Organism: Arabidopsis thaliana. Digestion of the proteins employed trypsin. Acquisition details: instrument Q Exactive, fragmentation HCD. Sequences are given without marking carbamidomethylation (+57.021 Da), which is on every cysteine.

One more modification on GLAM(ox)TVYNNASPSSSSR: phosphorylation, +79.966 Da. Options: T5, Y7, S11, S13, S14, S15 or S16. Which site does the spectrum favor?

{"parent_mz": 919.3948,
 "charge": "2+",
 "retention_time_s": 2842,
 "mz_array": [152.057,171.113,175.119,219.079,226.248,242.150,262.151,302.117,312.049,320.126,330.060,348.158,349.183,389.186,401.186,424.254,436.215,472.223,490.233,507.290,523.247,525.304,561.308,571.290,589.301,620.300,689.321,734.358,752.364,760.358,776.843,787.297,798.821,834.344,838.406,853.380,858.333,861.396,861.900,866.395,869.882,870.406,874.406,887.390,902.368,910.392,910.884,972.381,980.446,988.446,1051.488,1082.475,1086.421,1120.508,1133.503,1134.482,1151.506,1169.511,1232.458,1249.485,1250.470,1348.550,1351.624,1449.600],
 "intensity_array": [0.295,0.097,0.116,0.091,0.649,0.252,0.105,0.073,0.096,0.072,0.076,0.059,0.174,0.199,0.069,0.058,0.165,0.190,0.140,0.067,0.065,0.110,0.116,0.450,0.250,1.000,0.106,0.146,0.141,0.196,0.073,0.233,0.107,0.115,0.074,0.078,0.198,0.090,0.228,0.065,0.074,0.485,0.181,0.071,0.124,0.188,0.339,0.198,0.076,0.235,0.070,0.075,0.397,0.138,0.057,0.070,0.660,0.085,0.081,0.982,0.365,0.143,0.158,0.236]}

Localization to S11 is in line with y(5) at 523.247 and y(6) at 620.300; localization to S13 is not. y(4) at 436.215, y(5) at 523.247 and y(6) at 620.300 can be matched with the modification on S11, but not with it on S14. Ion evidence (y(7) at 787.297, y(9) at 972.381 and y(10) at 1086.421) fits S11, not Y7. GLAM(ox)TVYNNAS(ph)PSSSSR, with S11 as the site.

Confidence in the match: firm, 99%
Ions assigned: y(6) (620.300) | y(11) (1249.485) | y(11)-H3PO4 (1151.506) | parent-H3PO4++ (870.406) | b(6)-H2O (571.290) | y(10) (1086.421) | parent-NH3++ (910.884) | b(3) (242.150) | b(6) (589.301) | y(13) (1449.600) | y(10)-H3PO4 (988.446) | y(7) (787.297) | b(4) (389.186) | y(9) (972.381) | y(8) (858.333) | y(8)-H3PO4 (760.358) | b(5)-H2O (472.223) | parent-H2O++ (910.392) | y(9)-H3PO4 (874.406) | y(3) (349.183) | y(4) (436.215) | y(13)-H3PO4 (1351.624) | b(7)-H2O (734.358) | y(12) (1348.550) | b(7) (752.364) | b(5) (490.233) | b(11)-H3PO4 (1120.508) | a(6) (561.308) | y(1) (175.119) | y(15)++ (834.344) | b(6)-CH4SO (525.304) | y(14)++ (798.821) | y(7)-H3PO4 (689.321) | y(2) (262.151) | b(2) (171.113) | internal AM(ox) (219.079) | y(11)-NH3 (1232.458) | b(9) (980.446) | internal AM(ox)T-H2O (302.117) | internal AM(ox)T (320.126) | parent-CH4SO++ (887.390) | b(10) (1051.488) | y(5) (523.247) | internal M(ox)TV (348.158)